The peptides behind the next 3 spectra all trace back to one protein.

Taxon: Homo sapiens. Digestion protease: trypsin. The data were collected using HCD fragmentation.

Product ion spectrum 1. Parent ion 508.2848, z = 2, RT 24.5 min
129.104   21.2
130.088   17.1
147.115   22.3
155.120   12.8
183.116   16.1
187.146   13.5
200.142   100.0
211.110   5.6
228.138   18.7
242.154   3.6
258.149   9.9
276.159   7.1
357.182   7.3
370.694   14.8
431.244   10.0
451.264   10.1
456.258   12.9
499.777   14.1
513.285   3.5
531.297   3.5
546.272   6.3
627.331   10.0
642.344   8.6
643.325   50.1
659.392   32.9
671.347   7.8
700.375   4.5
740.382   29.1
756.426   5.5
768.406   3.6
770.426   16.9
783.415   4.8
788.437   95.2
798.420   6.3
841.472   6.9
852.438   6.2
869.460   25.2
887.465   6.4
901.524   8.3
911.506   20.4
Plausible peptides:
1) NLENRLEK [0.99]
Peak annotations:
ion	m/z
y1-H2O	129.104
y1-NH3	130.088
y1	147.115
a2	200.142
b2-NH3	211.110
b2	228.138
y2-H2O	258.149
y2	276.159
b3	357.182
y7^2+	451.264
prec-NH3^2+	499.777
LENR internal	513.285
b5	627.331
y5	659.392
y6-H2O	770.426
y6	788.437
b7-NH3	852.438
b7	869.460
y7	901.524

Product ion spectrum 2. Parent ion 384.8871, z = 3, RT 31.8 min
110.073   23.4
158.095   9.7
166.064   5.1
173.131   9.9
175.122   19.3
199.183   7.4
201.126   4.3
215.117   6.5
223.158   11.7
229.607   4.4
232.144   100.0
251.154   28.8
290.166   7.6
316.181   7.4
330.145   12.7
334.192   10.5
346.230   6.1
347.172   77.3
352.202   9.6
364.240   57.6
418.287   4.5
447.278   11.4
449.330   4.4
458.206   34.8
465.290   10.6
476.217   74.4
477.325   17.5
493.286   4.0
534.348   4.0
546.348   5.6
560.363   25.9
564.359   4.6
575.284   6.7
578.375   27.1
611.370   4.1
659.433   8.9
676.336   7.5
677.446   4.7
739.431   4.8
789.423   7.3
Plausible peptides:
1) LIHITVEDGR [0.99]
Peak annotations:
ion	m/z
imm. H	110.073
y1-NH3	158.095
TV-CO internal	173.131
y1	175.122
a2	199.183
TV internal	201.126
y2-NH3	215.117
IH-CO internal	223.158
y4-H2O^2+	229.607
y2	232.144
IH internal	251.154
y3-NH3	330.145
HIT-H2O internal	334.192
b3-H2O	346.230
y3	347.172
HIT internal	352.202
b3	364.240
a4	449.330
y4-H2O	458.206
IHIT internal	465.290
y4	476.217
b4	477.325
b5-H2O	560.363
y5	575.284
b5	578.375
b6-H2O	659.433
y6	676.336
b6	677.446
y7	789.423

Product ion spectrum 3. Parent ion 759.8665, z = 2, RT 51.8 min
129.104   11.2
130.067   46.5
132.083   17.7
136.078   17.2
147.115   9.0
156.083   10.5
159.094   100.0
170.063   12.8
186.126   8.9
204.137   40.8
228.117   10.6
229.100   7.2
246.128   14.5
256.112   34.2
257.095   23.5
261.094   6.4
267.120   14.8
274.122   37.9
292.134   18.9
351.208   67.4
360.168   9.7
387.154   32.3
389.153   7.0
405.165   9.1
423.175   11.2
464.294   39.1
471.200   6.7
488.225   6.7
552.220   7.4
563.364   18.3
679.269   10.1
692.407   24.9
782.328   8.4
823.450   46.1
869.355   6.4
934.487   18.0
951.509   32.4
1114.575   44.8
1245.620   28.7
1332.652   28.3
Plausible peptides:
1) WSMYQMEVIFGK [0.99]
Peak annotations:
ion	m/z
y1-H2O	129.104
imm. Y	136.078
y1	147.115
imm. W	159.094
y2-H2O	186.126
y2	204.137
a2	246.128
b2-H2O	256.112
ME internal	261.094
b2	274.122
YQ internal	292.134
y3	351.208
b3-H2O	387.154
QME internal	389.153
b3	405.165
MYQ internal	423.175
y4	464.294
QMEV internal	488.225
YQME internal	552.220
y5	563.364
b5-NH3	679.269
y6	692.407
y7	823.450
y8-NH3	934.487
y8	951.509
y9	1114.575
y10	1245.620
y11	1332.652

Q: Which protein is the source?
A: Outer dynein arm-docking complex subunit 3 (ODAD3, A5D8V7).

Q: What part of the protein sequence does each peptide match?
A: NLENRLEK (208-215), WSMYQMEVIFGK (350-361), LIHITVEDGR (473-482).

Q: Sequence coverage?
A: A total of 30 of 595 residues (5%).